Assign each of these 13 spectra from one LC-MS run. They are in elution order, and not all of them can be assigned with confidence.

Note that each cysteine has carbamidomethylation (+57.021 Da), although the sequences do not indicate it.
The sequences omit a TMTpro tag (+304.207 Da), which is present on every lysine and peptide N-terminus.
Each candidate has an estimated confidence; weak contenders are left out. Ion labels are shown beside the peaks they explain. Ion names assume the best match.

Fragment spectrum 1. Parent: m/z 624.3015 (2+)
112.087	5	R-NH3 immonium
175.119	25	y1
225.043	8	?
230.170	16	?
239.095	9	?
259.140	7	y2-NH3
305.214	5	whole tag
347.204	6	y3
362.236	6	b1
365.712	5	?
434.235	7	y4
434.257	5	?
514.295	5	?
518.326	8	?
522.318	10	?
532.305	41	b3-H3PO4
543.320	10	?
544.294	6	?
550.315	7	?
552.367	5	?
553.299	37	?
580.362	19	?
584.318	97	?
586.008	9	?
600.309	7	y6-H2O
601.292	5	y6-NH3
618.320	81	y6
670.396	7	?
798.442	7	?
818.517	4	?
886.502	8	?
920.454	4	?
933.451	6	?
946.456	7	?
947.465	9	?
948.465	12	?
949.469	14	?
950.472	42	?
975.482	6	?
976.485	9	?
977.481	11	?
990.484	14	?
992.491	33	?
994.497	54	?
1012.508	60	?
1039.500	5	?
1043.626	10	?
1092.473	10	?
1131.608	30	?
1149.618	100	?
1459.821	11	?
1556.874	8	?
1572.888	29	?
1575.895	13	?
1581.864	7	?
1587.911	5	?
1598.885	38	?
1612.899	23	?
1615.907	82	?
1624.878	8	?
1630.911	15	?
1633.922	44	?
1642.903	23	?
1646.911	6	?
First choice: GTS[+79.9663]PSSATR
ID confidence: fairly confident
Lower-ranked matches: GT[+79.9663]SPSSATR (doubtful)
Positional isomers that this scan does not fully resolve.
Theoretical neutral mass: 1246.5879 Da
Bond coverage: 5 of 8
Neutral mass: 1246.588 Da

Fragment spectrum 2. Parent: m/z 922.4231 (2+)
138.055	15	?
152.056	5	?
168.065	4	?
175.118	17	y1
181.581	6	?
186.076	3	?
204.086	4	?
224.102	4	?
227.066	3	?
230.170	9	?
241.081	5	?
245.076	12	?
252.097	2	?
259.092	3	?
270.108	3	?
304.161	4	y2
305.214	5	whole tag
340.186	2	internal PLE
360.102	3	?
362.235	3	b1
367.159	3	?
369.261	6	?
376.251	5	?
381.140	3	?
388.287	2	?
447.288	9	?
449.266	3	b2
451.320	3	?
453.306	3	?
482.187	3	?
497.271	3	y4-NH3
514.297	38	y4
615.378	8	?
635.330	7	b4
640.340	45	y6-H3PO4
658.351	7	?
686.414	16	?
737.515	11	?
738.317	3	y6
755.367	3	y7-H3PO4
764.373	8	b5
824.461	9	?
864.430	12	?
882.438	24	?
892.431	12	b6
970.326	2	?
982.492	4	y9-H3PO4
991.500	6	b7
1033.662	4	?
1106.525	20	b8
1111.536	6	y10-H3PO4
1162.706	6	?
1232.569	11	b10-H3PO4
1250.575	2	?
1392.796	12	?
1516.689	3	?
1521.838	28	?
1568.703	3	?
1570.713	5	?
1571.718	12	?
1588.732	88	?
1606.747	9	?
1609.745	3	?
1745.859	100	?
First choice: GSGEEQVN[+0.9840]GS[+79.9663]PLER
ID confidence: fairly confident
Lower-ranked matches: none close
Theoretical neutral mass: 1842.8321 Da
Bond coverage: 10 of 13
Neutral mass: 1842.832 Da

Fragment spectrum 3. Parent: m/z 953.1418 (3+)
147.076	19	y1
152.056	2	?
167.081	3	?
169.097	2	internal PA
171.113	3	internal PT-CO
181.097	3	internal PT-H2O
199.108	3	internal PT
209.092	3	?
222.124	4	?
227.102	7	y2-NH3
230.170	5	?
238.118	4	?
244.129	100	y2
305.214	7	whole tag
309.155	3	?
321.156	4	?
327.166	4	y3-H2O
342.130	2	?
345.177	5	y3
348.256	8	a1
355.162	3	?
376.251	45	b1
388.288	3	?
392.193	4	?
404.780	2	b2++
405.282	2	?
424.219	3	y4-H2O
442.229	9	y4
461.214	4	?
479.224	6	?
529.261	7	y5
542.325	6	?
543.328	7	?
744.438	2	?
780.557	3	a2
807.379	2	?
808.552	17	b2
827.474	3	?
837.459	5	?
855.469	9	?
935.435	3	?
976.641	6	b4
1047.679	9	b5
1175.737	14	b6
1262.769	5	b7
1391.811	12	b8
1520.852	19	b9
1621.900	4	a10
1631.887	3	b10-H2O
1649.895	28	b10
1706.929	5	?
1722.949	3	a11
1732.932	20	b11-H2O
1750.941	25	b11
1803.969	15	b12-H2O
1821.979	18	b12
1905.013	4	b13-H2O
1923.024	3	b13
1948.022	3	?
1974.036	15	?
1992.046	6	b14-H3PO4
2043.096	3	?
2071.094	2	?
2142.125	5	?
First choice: AKPAAQSEEETATS[+79.9663]PAASPTPQ
ID confidence: confident
Lower-ranked matches: none close
Theoretical neutral mass: 2856.4039 Da
Bond coverage: 17 of 21
Neutral mass: 2856.404 Da

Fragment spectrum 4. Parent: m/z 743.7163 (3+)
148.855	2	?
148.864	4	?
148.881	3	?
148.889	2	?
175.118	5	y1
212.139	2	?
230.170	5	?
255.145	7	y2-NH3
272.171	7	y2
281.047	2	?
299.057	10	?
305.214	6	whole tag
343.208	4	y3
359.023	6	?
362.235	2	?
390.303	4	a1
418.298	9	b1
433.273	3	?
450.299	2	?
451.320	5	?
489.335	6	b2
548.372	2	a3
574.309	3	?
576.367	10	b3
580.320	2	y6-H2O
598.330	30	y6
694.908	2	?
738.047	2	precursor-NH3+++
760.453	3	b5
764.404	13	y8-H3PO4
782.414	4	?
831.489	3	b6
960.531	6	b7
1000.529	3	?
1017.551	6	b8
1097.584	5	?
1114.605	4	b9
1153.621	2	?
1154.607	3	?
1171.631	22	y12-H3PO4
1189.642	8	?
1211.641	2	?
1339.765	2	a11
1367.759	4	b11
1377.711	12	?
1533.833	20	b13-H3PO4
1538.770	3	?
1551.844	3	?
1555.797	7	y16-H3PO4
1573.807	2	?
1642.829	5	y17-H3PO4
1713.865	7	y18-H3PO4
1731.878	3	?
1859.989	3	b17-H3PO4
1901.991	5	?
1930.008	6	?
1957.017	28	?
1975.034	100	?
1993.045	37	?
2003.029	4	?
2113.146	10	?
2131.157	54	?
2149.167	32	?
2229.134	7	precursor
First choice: LASPSAEGPPRPS[+79.9663]PGTAPR
ID confidence: confident
Lower-ranked matches: none close
Theoretical neutral mass: 2228.1275 Da
Bond coverage: 13 of 18
Neutral mass: 2228.127 Da

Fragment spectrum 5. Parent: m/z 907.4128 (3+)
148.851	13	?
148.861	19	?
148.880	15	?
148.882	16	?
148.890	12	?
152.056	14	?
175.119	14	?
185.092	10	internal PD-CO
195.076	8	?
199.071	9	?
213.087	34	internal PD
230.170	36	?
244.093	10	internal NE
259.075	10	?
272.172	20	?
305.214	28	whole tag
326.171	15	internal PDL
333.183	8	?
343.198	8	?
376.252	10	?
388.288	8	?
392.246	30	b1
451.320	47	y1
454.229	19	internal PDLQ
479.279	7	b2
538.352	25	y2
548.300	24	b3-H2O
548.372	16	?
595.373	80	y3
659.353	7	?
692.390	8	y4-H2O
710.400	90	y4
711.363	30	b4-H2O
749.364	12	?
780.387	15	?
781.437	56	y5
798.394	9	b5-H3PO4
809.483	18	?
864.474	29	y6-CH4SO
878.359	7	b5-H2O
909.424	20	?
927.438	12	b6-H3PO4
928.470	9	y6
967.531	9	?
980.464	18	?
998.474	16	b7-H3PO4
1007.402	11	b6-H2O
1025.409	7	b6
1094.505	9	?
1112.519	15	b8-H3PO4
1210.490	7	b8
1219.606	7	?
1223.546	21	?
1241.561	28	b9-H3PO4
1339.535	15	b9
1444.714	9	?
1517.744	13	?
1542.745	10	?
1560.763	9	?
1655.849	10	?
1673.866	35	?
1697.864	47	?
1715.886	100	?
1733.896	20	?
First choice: SSSYS[+79.9663]EANEPDLQM[+15.9949]AN[+0.9840]GSK
ID confidence: fairly confident
Lower-ranked matches: none close
Theoretical neutral mass: 2719.2181 Da
Bond coverage: 11 of 18
Neutral mass: 2719.217 Da

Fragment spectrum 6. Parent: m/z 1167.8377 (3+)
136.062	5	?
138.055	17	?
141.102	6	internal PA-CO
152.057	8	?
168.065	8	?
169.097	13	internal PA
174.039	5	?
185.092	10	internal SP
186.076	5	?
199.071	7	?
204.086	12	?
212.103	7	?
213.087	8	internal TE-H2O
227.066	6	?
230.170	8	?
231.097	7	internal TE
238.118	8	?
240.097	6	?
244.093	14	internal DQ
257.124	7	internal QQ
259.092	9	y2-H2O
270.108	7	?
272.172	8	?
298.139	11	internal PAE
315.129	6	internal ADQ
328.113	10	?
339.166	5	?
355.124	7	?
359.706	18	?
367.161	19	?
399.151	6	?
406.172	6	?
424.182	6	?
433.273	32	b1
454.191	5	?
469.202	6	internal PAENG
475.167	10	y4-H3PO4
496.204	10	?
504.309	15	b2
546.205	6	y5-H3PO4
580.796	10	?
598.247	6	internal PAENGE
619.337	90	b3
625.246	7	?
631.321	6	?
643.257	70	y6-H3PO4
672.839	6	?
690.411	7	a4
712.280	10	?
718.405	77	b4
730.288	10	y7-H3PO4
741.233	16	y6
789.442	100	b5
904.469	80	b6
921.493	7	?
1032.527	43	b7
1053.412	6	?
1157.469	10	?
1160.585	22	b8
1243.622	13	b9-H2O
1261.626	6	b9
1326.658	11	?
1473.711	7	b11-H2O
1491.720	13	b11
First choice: QADVADQQTTELPAENGETENQSPAS[+79.9663]EEE
ID confidence: confident
Lower-ranked matches: none close
Theoretical neutral mass: 3500.4913 Da
Bond coverage: 11 of 28
Neutral mass: 3500.491 Da

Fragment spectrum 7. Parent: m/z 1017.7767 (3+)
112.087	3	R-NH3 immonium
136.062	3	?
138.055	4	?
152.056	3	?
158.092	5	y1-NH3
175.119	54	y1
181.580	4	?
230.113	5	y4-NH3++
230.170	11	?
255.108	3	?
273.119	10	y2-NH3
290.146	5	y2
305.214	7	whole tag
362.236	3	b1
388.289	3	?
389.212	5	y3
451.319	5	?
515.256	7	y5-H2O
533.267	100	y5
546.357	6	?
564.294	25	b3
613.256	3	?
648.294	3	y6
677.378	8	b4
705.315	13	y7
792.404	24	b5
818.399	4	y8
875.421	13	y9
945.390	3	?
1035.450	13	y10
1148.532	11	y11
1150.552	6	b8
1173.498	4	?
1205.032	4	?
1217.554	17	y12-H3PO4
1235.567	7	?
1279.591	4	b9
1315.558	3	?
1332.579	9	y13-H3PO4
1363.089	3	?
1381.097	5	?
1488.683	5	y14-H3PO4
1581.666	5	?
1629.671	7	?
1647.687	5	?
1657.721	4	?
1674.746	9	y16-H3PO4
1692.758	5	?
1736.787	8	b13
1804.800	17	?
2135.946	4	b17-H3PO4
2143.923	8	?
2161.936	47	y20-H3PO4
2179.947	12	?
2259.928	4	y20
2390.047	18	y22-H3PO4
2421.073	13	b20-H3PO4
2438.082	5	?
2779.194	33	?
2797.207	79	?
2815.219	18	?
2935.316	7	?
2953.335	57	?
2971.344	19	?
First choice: GSDLDTQEEGERDS[+79.9663]LCGLGN[+0.9840]GSVDR
ID confidence: fairly confident
Lower-ranked matches: none close
Theoretical neutral mass: 3050.3097 Da
Bond coverage: 17 of 24
Neutral mass: 3050.308 Da

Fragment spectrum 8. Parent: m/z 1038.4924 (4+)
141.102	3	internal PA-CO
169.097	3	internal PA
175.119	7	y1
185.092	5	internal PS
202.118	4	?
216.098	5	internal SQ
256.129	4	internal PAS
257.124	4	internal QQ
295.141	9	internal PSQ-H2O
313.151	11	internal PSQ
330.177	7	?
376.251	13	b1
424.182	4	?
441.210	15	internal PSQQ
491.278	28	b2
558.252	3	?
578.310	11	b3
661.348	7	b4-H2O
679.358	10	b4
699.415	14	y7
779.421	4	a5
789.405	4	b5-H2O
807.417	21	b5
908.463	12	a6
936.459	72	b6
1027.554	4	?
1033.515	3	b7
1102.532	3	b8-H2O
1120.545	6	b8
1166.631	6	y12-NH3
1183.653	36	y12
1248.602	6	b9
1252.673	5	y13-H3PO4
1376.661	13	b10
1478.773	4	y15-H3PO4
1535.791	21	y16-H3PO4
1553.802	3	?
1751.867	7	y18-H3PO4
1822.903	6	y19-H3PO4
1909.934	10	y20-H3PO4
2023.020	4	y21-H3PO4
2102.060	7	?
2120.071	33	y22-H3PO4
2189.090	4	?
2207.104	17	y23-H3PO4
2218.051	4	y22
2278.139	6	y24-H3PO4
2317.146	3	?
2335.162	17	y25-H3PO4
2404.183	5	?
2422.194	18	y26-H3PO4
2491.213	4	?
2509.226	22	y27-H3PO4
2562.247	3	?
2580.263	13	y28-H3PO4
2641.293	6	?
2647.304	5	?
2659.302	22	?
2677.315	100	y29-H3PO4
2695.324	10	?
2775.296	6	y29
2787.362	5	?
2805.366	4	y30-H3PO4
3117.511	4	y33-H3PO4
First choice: AN[+0.9840]STQEPSQQPASSGASPLSASEGPES[+79.9663]PGSSRPSVAGLR
ID confidence: fairly confident
Lower-ranked matches: none close
Theoretical neutral mass: 4149.9413 Da
Bond coverage: 14 of 38
Neutral mass: 4149.940 Da

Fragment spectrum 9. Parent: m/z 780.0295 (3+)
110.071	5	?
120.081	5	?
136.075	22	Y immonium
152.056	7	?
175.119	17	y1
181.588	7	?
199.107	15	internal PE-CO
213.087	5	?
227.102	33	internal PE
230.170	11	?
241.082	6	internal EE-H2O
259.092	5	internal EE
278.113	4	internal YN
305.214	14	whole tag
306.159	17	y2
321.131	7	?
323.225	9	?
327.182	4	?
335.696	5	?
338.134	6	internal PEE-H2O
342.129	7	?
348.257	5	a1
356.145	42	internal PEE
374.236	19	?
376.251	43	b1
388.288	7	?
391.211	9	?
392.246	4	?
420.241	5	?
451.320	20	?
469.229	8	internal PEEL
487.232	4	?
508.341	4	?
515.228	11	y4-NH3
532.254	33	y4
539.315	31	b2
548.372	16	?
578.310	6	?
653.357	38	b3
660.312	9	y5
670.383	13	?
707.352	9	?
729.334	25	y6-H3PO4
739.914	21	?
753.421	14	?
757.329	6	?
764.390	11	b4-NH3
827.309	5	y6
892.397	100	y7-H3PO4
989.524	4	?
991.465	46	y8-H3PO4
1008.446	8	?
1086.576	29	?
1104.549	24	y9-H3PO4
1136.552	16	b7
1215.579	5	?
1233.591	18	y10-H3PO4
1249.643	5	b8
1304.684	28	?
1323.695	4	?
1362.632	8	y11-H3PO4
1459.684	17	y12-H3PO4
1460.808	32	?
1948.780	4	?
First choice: AYNQPEELVYS[+79.9663]QPEMR
ID confidence: confident
Lower-ranked matches: none close
Theoretical neutral mass: 2337.0673 Da
Bond coverage: 10 of 15
Neutral mass: 2337.067 Da

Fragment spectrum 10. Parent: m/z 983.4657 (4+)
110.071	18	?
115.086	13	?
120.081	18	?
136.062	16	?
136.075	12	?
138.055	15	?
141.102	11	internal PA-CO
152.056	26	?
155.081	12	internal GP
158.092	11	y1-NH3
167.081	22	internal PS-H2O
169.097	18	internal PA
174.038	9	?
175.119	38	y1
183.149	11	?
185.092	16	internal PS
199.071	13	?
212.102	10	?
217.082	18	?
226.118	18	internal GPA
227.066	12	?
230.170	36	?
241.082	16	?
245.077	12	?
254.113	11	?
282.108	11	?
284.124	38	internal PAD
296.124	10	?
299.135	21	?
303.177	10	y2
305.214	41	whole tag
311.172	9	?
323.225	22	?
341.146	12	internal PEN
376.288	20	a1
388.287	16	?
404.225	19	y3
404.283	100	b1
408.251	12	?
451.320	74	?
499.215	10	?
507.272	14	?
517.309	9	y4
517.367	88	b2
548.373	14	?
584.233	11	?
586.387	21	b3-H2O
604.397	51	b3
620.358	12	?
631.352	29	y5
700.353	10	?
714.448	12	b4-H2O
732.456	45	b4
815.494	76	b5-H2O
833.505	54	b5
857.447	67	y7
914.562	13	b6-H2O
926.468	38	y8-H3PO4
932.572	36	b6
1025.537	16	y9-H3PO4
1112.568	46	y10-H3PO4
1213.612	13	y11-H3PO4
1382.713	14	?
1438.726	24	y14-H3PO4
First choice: VLSQTVPSSGTNGVSMPADCTGPATSVS[+79.9663]PENLTQR as its M+1 isotope
ID confidence: confident
Lower-ranked matches: none close
Theoretical neutral mass: 3928.8509 Da
Bond coverage: 12 of 34
Neutral mass: 3929.834 Da (M+1 peak)

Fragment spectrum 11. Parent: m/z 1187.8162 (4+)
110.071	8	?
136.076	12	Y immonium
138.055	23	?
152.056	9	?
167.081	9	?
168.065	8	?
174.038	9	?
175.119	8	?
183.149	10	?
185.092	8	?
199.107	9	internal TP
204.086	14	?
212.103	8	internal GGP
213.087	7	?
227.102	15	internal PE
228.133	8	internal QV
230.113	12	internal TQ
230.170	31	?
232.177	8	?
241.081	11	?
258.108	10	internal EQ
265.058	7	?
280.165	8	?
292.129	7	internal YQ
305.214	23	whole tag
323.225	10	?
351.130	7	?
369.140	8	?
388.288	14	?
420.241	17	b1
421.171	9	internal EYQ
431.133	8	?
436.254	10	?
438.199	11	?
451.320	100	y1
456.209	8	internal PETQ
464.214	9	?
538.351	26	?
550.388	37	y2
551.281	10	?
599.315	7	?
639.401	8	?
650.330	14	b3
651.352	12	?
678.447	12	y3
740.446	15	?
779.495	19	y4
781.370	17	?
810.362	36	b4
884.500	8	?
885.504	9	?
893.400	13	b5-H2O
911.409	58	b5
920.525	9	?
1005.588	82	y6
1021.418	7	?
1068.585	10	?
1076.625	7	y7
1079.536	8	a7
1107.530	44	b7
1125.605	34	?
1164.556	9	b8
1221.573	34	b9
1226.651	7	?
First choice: DTECTPVGGPLSLEQVQN[+0.9840]GNDT[+79.9663]PTQVEYQEAPETQVK
ID confidence: tentative
Lower-ranked matches: DTECTPVGGPLSLEQVQNGN[+0.9840]DT[+79.9663]PTQVEYQEAPETQVK (doubtful)
Neutral mass: 4747.236 Da

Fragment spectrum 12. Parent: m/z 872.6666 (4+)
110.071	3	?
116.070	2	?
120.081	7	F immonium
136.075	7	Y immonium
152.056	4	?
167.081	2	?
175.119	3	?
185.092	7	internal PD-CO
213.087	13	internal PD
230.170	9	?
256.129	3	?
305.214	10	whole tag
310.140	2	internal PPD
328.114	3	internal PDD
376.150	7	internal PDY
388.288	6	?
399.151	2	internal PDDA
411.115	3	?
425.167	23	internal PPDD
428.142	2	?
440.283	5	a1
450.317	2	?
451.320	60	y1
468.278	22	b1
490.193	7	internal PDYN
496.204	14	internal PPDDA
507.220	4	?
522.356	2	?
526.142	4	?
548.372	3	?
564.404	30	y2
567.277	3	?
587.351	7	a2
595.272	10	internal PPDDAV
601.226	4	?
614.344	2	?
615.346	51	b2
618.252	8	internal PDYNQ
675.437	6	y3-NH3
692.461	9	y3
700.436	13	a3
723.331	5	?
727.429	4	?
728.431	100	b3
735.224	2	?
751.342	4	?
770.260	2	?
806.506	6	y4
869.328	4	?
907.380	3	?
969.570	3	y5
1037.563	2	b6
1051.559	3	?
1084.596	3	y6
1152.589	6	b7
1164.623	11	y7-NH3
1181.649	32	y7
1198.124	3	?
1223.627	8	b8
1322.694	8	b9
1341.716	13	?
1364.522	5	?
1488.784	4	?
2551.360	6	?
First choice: YFLPPDDAVQS[+79.9663]DDDSGTVPDYNQLK
ID confidence: tentative
Lower-ranked matches: YFLPPDDAVQSDDDS[+79.9663]GTVPDYNQLK (doubtful); YFLPPDDAVQSDDDSGT[+79.9663]VPDYNQLK (doubtful)
Positional isomers that this scan does not fully resolve.
Neutral mass: 3486.637 Da

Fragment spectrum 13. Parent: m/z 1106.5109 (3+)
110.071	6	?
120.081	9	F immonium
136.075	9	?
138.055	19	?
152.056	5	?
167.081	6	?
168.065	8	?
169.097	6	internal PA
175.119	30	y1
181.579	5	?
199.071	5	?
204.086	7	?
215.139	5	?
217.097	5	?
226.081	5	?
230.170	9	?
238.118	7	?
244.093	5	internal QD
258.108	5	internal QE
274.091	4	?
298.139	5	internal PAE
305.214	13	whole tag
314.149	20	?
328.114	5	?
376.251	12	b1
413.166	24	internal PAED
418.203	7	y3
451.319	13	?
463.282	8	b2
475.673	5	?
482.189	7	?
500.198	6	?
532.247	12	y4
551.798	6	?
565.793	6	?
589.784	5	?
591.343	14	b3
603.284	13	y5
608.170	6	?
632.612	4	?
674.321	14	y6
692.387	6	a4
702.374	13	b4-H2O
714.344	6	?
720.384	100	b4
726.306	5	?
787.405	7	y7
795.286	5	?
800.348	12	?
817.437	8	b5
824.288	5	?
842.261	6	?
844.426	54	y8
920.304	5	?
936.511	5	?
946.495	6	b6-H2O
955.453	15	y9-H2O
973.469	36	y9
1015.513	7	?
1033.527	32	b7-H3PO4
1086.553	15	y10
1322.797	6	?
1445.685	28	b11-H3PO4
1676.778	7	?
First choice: ASQEPFS[+79.9663]PAEDVMETDLLEGLAANQDR
ID confidence: confident
Lower-ranked matches: none close
Theoretical neutral mass: 3316.5131 Da
Bond coverage: 14 of 26
Neutral mass: 3316.511 Da

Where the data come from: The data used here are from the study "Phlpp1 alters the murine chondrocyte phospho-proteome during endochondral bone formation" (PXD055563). The analysed material came from Mus musculus. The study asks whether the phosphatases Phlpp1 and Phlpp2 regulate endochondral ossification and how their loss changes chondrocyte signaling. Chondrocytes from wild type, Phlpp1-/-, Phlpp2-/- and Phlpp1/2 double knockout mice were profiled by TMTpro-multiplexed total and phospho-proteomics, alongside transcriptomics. Sample conditions: material: chondrocytes; extract: phosphopeptide enriched (Fe-NTA); fraction: 09. Proteolysis: trypsin. The experiment used Orbitrap Fusion Lumos as its mass spectrometer.